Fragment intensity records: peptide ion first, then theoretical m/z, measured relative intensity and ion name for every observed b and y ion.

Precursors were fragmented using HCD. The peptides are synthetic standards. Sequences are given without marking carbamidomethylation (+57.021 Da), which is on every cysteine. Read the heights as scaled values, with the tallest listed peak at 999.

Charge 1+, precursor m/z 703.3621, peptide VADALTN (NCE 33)
mass:286.1397 h:999 label:b3; mass:357.1768 h:799 label:b4; mass:234.1084 h:400 label:y2; mass:470.2609 h:250 label:b5; mass:171.1128 h:220 label:b2; mass:133.0608 h:160 label:y1; mass:571.3086 h:110 label:b6; mass:347.1925 h:80 label:y3

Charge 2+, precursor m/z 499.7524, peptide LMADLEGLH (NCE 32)
mass:754.3730 h:999 label:y7; mass:156.0768 h:789 label:y1; mass:326.1823 h:350 label:y3; mass:245.1318 h:300 label:b2; mass:683.3359 h:290 label:y6; mass:568.3090 h:260 label:y5; mass:885.4135 h:260 label:y8; mass:455.2249 h:180 label:y4;
mass:269.1608 h:140 label:y2; mass:431.1959 h:40 label:b4; mass:316.1689 h:30 label:b3; mass:730.3440 h:30 label:b7

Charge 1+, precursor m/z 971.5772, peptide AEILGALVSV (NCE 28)
mass:555.3137 h:999 label:b6; mass:668.3978 h:699 label:b7; mass:767.4662 h:260 label:b8; mass:314.1711 h:230 label:b3; mass:484.2766 h:150 label:b5; mass:427.2551 h:100 label:b4; mass:201.0870 h:60 label:b2; mass:854.4982 h:60 label:b9;
mass:658.4134 h:40 label:y7; mass:205.1183 h:30 label:y2; mass:304.1867 h:30 label:y3; mass:417.2708 h:20 label:y4; mass:545.3293 h:20 label:y6; mass:488.3079 h:10 label:y5; mass:771.4974 h:10 label:y8

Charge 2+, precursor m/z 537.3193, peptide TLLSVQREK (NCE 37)
mass:746.4155 h:999 label:y6; mass:859.4996 h:969 label:y7; mass:215.1390 h:639 label:b2; mass:659.3835 h:220 label:y5; mass:430.2534 h:200 label:y7++; mass:560.3151 h:190 label:y4; mass:373.7114 h:100 label:y6++; mass:147.1128 h:50 label:y1;
mass:330.1954 h:50 label:y5++; mass:328.2231 h:40 label:b3; mass:432.2565 h:40 label:y3; mass:486.7955 h:40 label:y8++; mass:972.5837 h:30 label:y8

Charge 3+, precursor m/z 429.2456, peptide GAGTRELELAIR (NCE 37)
mass:579.3355 h:999 label:y10++; mass:175.1190 h:609 label:y1; mass:472.3242 h:569 label:y4; mass:359.2401 h:539 label:y3; mass:129.0659 h:290 label:b2; mass:601.3668 h:290 label:y5; mass:843.4935 h:180 label:y7; mass:288.2030 h:170 label:y2;
mass:814.4053 h:130 label:b8; mass:714.4509 h:120 label:y6; mass:572.2787 h:100 label:b6; mass:550.8248 h:90 label:y9++; mass:443.2361 h:70 label:b5; mass:685.3628 h:70 label:b7; mass:500.3009 h:60 label:y8++; mass:186.0873 h:30 label:b3;
mass:614.8541 h:30 label:y11++

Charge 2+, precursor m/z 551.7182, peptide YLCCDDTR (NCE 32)
mass:826.2818 h:999 label:y6; mass:276.1666 h:390 label:y2; mass:666.2512 h:340 label:y5; mass:827.2698 h:310 label:b6; mass:413.6445 h:180 label:y6++; mass:939.3659 h:170 label:y7; mass:277.1547 h:120 label:b2; mass:506.2205 h:90 label:y4;
mass:391.1936 h:60 label:y3; mass:437.1853 h:40 label:b3; mass:470.1866 h:40 label:y7++; mass:175.1190 h:20 label:y1

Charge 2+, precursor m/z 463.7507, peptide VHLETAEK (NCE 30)
mass:414.2165 h:999 label:y7++; mass:690.3668 h:739 label:y6; mass:237.1346 h:569 label:b2; mass:147.1128 h:230 label:y1; mass:577.2828 h:170 label:y5; mass:448.2402 h:120 label:y4; mass:350.2187 h:110 label:b3; mass:276.1554 h:80 label:y2;
mass:347.1925 h:50 label:y3; mass:651.3461 h:50 label:b6; mass:827.4258 h:50 label:y7; mass:240.1343 h:30 label:b4++; mass:479.2613 h:20 label:b4; mass:580.3090 h:20 label:b5; mass:780.3887 h:20 label:b7

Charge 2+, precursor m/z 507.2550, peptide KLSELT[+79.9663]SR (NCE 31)
mass:458.2609 h:999 label:b4; mass:772.3237 h:130 label:y6; mass:262.1510 h:120 label:y2; mass:242.1863 h:70 label:b2; mass:885.4077 h:50 label:y7; mass:175.1190 h:30 label:y1

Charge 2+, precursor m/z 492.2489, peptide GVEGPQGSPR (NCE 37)
mass:698.3580 h:999 label:y7; mass:416.2252 h:749 label:y4; mass:827.4006 h:739 label:y8; mass:641.3365 h:589 label:y6; mass:157.0972 h:549 label:b2; mass:321.1719 h:549 label:y6++; mass:272.1717 h:200 label:y2; mass:544.2838 h:180 label:y5;
mass:809.3788 h:180 label:b9; mass:359.2037 h:90 label:y3; mass:175.1190 h:80 label:y1; mass:349.6826 h:80 label:y7++; mass:286.1397 h:70 label:b3; mass:343.1612 h:30 label:b4; mass:568.2725 h:30 label:b6